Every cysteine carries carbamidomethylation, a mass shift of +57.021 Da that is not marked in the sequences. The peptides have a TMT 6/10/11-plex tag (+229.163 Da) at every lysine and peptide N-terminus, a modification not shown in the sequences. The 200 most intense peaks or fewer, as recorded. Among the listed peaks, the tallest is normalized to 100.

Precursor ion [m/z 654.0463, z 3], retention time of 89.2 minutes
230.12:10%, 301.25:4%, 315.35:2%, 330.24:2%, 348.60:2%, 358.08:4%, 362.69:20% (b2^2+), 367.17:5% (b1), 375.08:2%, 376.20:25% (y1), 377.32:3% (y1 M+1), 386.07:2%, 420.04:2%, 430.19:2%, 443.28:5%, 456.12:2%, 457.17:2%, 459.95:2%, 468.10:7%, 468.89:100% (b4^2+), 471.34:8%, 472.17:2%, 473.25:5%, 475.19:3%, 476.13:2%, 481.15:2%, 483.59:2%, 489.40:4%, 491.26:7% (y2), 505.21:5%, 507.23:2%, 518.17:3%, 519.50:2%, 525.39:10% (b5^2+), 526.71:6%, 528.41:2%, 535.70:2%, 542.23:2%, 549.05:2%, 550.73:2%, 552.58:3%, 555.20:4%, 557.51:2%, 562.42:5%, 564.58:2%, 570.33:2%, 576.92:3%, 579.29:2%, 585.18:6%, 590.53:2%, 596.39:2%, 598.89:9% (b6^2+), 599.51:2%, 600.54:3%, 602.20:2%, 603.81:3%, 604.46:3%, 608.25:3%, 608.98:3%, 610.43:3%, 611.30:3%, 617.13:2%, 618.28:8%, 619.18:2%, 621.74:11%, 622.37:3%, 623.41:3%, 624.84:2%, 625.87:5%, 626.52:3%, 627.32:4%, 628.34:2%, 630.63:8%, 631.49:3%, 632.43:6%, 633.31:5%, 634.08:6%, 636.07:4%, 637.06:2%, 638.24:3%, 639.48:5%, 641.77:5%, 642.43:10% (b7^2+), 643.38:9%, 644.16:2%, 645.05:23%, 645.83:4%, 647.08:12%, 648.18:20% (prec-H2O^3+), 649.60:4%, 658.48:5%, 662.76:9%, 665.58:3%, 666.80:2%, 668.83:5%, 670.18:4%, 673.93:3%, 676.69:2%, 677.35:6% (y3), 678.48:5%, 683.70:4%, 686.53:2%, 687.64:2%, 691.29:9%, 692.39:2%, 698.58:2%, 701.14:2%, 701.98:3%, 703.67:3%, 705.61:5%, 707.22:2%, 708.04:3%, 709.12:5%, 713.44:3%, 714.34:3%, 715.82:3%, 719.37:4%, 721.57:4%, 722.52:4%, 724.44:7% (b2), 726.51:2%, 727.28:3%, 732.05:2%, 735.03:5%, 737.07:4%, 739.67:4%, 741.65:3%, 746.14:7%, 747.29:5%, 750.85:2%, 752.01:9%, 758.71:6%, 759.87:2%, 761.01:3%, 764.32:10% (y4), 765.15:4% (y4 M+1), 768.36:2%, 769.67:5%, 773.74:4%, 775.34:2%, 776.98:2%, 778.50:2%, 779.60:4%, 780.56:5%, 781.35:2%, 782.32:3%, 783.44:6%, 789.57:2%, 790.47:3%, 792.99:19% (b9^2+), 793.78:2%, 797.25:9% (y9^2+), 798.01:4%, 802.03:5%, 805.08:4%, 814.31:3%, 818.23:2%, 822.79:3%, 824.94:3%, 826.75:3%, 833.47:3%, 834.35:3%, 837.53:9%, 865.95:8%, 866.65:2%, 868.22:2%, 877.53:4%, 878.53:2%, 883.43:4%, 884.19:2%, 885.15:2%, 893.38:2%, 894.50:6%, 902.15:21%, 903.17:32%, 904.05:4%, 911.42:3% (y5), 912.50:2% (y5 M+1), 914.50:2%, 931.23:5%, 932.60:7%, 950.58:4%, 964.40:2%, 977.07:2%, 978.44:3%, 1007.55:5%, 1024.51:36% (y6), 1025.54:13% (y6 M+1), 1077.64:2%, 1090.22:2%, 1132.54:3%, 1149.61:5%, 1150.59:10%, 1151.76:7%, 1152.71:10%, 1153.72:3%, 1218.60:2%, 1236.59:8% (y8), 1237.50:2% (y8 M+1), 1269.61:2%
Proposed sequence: HKPDLFSWDK - 0.99
Chemical formula: C84[13C]12H145N18[15N]3O22 | Theoretical neutral mass: 1959.1187 Da | Matched intensity: 31% | Bonds covered: 8 of 9 | Protein match: Utrophin (UTRN, P46939) | Species: Homo sapiens

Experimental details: Organism of origin: Homo sapiens. enzyme=trypsin. Acquired on Orbitrap Fusion with CID. Fragment tolerance: 0.5 m/z.